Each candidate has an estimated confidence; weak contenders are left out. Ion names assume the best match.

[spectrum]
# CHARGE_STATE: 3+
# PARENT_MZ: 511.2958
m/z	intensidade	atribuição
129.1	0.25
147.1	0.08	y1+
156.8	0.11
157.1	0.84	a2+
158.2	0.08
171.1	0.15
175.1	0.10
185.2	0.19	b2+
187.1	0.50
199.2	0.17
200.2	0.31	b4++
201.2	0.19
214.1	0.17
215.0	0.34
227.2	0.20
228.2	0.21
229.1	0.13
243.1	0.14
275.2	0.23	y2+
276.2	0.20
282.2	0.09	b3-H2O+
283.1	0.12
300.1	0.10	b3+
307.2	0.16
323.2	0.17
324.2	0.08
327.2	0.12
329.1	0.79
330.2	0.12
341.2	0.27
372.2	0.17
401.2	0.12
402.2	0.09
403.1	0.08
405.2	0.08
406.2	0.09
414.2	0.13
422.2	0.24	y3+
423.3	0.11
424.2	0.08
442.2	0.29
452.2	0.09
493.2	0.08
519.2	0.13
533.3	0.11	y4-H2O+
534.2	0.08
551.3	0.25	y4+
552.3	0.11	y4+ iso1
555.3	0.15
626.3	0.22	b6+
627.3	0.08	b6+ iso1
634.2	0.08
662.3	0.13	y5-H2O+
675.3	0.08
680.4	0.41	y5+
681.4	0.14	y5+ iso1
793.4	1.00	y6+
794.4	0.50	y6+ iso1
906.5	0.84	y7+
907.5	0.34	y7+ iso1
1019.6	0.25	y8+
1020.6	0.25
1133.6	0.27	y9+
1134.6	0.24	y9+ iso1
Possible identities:
  ALDVNLLLEEFKK (0.99)
Precursor mass error: -0.1 ppm
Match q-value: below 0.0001
From protein: Arsenite-activated ATPase ArsA (Tery_2327, Q112M5)
Protein's organism: Trichodesmium erythraeum
Stretches of unproven order: A1-L2

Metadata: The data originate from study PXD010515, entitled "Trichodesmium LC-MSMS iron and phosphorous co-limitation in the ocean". Sample: Trichodesmium erythraeum IMS101. Sample details: strain: IMS101. The peptides result from digestion with trypsin. Instrument | Orbitrap Fusion. Fragments were measured at unit resolution, so match them within 0.5 m/z.